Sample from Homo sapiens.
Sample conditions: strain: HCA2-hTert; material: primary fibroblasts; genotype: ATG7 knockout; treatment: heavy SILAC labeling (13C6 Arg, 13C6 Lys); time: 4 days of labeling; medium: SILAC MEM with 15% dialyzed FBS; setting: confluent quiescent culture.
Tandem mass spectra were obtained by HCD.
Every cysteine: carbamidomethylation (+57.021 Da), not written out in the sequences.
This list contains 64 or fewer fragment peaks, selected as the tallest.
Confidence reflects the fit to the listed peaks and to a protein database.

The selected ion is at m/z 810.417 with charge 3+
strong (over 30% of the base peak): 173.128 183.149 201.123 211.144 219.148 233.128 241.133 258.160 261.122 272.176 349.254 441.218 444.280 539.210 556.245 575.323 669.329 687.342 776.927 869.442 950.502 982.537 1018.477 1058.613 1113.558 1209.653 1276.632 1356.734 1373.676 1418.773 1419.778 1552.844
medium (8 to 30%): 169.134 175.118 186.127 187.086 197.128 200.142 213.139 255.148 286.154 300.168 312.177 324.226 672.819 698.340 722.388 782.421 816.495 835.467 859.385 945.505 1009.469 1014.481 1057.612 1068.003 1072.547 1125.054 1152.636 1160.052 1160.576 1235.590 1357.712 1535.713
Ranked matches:
1. WVSGTSASTPVFGGILSLIN[+0.9840]EHR	almost certain, 99%
PTMs: deamidation on N20; Calculated mass: 2428.2387 Da; From protein: Tripeptidyl-peptidase 1 (TPP1, O14773); Location: 470-492; Neutral mass: 2428.229 Da
Identified fragments: {"175.118": "y1", "312.177": "y2", "441.218": "y3", "556.245": "y4", "669.329": "y5", "782.421": "y6", "869.442": "y7", "982.537": "y8", "1152.636": "y10", "1209.653": "y11", "1356.734": "y12", "1552.844": "y14", "776.927": "y14 2+", "1072.547": "y21 2+", "286.154": "b2", "1113.558": "y22-NH3 2+", "859.385": "b9-H2O", "258.160": "a2", "169.134": "internal PV-CO", "173.128": "internal LS-CO", "197.128": "internal PV", "201.123": "internal LS"}